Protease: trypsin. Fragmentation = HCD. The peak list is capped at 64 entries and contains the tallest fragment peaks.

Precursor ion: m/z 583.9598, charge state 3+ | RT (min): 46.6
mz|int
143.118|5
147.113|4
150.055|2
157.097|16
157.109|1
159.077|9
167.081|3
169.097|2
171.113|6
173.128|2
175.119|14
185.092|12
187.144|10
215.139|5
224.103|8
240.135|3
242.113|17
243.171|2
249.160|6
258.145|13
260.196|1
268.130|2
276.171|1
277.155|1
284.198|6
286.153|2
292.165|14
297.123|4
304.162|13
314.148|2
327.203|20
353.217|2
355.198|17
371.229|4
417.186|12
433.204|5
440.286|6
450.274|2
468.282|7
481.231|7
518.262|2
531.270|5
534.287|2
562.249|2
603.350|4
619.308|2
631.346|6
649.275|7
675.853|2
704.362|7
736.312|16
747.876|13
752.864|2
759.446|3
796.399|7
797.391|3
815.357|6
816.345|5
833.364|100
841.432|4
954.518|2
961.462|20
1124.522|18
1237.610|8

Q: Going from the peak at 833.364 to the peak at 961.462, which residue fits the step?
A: A difference of 128.098 is observed; it matches lysine (K), residue mass 128.095.

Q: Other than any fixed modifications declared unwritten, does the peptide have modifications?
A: No.

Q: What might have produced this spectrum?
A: GTPSGILYKPSSEEER, very strong, 99%

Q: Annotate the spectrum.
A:
143.118 int GI-CO
157.097 int PS-CO
157.109 y1-H2O
159.077 b2
167.081 int PS-H2O
171.113 int GI
175.119 y1
185.092 int PS
224.103 int PSG-H2O
240.135 int SGI-H2O
242.113 int PSG
249.160 int LY-CO
258.145 int SGI
277.155 int LY
284.198 int GIL
286.153 y2-H2O
292.165 int YK
304.162 y2
355.198 int PSGI
371.229 int SGIL
417.186 y7 2+
433.204 y3
468.282 int PSGIL
481.231 y8 2+
531.270 y14 3+
562.249 y4
619.308 y10 2+
631.346 int PSGILY
649.275 y5
675.853 y11 2+
704.362 y12 2+
736.312 y6
747.876 y13 2+
796.399 y14 2+
815.357 y7-H2O
816.345 y7-NH3
833.364 y7
961.462 y8
1124.522 y9
1237.610 y10